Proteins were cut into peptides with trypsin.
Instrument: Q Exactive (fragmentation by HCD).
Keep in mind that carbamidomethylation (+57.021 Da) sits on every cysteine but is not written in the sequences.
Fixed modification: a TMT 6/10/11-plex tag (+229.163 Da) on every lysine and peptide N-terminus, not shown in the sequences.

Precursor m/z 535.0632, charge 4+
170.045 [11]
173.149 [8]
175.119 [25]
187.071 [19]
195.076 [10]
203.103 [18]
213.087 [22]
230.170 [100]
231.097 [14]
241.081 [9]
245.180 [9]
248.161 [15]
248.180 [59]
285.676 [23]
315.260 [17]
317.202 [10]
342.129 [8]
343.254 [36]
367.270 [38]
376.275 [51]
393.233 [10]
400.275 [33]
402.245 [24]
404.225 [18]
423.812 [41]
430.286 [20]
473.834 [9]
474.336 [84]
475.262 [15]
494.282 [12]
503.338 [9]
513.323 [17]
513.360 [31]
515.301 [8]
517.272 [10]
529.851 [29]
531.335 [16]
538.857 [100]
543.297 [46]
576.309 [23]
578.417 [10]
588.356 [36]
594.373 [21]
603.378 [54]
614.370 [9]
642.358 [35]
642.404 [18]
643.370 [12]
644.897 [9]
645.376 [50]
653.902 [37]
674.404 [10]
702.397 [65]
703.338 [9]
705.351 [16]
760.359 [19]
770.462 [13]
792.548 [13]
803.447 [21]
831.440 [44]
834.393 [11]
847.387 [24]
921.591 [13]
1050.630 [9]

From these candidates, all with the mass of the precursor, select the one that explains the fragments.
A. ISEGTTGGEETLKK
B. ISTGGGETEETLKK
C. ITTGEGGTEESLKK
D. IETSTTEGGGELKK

The answer is ISTGGGETEETLKK, option B.

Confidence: confident
Matched peaks: y1 at 376.275, y2++ at 367.270, y2+++ at 245.180, y3++ at 423.812, y4++ at 474.336, y5++ at 538.857, y6++ at 603.378, y7++ at 653.902, b1 at 343.254, b2 at 430.286, b3 at 531.335, b4 at 588.356, b5 at 645.376, b6 at 702.397, b7 at 831.440, y5-H2O++ at 529.851, y6-H2O++ at 594.373, y7-H2O++ at 644.897, b3-H2O at 513.323, a1 at 315.260, a3 at 503.338, a6 at 674.404, a7 at 803.447, int GE at 187.071, int ET-CO at 203.103, int ET-H2O at 213.087, int ET at 231.097, cleaved tag at 230.170